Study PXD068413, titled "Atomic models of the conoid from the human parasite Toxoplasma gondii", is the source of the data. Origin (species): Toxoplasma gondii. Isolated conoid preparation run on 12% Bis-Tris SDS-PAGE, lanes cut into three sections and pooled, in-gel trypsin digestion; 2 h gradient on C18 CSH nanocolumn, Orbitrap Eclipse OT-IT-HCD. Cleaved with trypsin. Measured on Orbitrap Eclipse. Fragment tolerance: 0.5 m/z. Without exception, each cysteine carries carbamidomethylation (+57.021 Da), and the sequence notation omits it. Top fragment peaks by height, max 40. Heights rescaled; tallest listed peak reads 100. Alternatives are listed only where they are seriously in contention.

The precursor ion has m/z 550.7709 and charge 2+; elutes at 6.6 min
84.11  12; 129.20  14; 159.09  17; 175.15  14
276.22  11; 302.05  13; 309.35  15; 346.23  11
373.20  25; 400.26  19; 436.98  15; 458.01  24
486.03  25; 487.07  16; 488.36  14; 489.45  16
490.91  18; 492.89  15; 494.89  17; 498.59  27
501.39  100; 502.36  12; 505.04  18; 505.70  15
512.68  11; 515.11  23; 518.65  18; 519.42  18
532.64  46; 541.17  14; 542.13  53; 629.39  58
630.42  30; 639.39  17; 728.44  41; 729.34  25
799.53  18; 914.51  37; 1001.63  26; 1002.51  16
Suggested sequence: VSDAVSHETR (prob. 99%)
Elemental formula: C44H73N15O18 | Calculated mass: 1099.5258 Da | Intensity explained: 55% | Backbone bonds with an ion: 7 of 9 | Species: Toxoplasma gondii | Observed mass: 1099.527 Da
Fragment ions: {"159.09": "a2", "175.15": "y1", "276.22": "y2", "373.20": "b4", "400.26": "y7^2+", "458.01": "y8^2+", "501.39": "y9^2+", "542.13": "prec-18^2+", "629.39": "y5", "630.42": "y5 13C", "728.44": "y6", "729.34": "y6 13C", "799.53": "y7", "914.51": "y8", "1001.63": "y9", "1002.51": "y9 13C"}